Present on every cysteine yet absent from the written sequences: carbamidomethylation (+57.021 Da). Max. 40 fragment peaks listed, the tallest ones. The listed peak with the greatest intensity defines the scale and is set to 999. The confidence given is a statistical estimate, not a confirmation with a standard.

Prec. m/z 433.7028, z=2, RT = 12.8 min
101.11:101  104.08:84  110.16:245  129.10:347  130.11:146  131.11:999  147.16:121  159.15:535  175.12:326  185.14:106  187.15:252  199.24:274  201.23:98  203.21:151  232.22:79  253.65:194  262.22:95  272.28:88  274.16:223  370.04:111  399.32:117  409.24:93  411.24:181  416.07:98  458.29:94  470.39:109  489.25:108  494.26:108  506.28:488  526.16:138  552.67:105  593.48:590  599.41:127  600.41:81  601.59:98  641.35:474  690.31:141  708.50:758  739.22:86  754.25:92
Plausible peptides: {"SADSPSFR": "almost certain"}
Mods: none | Mass error: -2.2 ppm | Matched intensity: 51% | From protein: Mitogen-activated protein kinase kinase kinase 3 (MAP3K3, Q99759)
Ions assigned: y1 at 175.12; y3 at 409.24; y4 at 506.28; y4²⁺ at 253.65; y5 at 593.48; y6 at 708.50; b2 at 159.15; b3 at 274.16; b5 at 458.29; y4-NH3 at 489.25; a2 at 131.11

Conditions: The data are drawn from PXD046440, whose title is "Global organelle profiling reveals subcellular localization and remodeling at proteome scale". The study covers Homo sapiens and Human coronavirus OC43. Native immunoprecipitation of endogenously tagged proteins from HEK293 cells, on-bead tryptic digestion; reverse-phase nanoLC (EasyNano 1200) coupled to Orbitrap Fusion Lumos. Protease used: trypsin. The measurements used Orbitrap Fusion Lumos as the mass spectrometer and HCD for fragmentation. MS2 resolution: low (0.5 m/z tolerance).